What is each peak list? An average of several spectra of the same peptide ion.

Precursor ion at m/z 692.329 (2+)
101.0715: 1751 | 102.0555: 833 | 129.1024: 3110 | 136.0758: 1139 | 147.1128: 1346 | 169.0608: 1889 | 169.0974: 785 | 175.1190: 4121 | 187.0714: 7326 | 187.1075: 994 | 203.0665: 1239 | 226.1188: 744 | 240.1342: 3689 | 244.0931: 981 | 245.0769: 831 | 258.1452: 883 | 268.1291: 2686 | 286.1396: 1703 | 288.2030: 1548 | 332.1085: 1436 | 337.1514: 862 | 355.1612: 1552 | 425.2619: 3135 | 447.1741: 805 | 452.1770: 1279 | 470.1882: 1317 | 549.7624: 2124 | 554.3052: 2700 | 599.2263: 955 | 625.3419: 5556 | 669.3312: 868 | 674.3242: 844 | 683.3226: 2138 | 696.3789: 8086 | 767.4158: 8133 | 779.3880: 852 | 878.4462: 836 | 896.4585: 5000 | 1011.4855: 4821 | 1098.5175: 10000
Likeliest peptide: EGVSDEAAAEHIR (almost certain, 99%)
Mods: none
Chemical formula: C56H90N18O23
Bonds covered: 11 of 12
Order taken from the database: E1-G2
Peaks accounted for: 175.1190 y1 | 288.2030 y2 | 425.2619 y3 | 554.3052 y4 | 625.3419 y5 | 696.3789 y6 | 767.4158 y7 | 896.4585 y8 | 1011.4855 y9 | 1098.5175 y10 | 549.7624 y10++ | 187.0714 b2 | 286.1396 b3 | 878.4462 y8-H2O | 169.0608 b2-H2O | 268.1291 b3-H2O | 355.1612 b4-H2O | 470.1882 b5-H2O | 599.2263 b6-H2O | 102.0555 a1 | 258.1452 a3 | 683.3226 parent-H2O++ | 169.0974 internal VS-H2O | 187.1075 internal VS | 203.0665 internal SD | 245.0769 internal DE | 332.1085 internal SDE

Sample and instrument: Material from Escherichia coli was analysed. Fragmentation = HCD.